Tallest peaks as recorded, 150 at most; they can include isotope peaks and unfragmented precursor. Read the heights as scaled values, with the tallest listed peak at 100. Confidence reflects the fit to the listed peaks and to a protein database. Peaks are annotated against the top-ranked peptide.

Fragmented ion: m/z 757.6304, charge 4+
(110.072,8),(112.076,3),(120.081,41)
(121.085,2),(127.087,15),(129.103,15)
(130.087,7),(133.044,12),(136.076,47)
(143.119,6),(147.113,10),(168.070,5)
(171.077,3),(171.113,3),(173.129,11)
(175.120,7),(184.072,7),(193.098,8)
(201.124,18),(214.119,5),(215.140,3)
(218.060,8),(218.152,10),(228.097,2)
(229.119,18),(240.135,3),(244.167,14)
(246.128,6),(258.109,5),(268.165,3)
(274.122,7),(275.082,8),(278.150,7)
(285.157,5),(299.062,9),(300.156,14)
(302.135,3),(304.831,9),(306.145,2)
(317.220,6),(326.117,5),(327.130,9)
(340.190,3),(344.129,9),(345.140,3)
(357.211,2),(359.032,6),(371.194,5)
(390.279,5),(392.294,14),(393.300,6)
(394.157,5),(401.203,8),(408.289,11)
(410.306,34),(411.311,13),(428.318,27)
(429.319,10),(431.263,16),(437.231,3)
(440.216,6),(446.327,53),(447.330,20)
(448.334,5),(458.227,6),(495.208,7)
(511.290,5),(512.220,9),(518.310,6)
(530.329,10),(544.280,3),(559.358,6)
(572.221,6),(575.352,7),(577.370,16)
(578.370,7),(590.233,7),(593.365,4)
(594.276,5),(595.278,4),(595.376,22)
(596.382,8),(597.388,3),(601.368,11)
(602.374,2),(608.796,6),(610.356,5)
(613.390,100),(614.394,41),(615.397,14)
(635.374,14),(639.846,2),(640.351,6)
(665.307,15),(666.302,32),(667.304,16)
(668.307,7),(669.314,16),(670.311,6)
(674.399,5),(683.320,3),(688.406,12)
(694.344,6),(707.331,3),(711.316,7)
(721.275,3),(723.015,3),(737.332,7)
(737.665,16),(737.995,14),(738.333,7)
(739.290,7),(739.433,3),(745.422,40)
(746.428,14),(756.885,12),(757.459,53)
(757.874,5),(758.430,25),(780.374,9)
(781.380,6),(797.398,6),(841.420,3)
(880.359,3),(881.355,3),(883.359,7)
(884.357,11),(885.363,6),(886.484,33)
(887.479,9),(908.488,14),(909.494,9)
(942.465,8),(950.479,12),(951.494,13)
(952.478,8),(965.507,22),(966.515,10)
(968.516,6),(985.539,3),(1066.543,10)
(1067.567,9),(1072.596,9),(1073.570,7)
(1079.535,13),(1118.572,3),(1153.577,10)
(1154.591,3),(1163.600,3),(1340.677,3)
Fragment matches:
mz,ion
147.113,y1 +K
218.152,y2 +A
317.220,y3 +V
431.263,y4 +N
530.329,y5 +V
601.368,y6 +A
688.406,y7 +S
745.422,y8 +G
908.488,y9 +Y
965.507,y10 +G
1066.543,y11 +T
1153.577,y12 +S
229.119,b2 +ID
300.156,b3 +A
371.194,b4 +A
458.227,b5 +S
797.398,b8 +PLE
968.516,b9 +K(carb)
1067.567,b10 +V
1340.677,b12 +C(cam)L
129.103,y1-H2O
130.087,y1-NH3
440.216,b5-H2O
950.479,b9-H2O
951.494,b9-NH3
201.124,a2
258.109,internal DAA
275.082,internal GC(cam)G
285.157,internal AVN
340.190,internal PLE
345.140,internal DAAS
511.290,internal PLEK(carb)
610.356,internal PLEK(carb)V
120.081,F immonium
133.044,C(cam) immonium
136.076,Y immonium
121.085,F immonium isotope
602.374,y6 isotope
746.428,y8 isotope
909.494,y9 isotope
966.515,y10 isotope
Top hit: IDAASPLEK(carb)VC(cam)LIGC(cam)GFSTGYGSAVNVAK
Confidence in the match: 0.99
Molecular formula: C131H211N35O43S2; Precursor error: +2.8 ppm; Intensity explained: 30%; Backbone bonds with an ion: 20 of 28; Precursor neutral mass: 3026.492 Da

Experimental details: Taxonomy: Homo sapiens. The sample: material: liver tissue; method: LC-MS/MS, Q Exactive HF. enzyme=trypsin. Fragmented by HCD.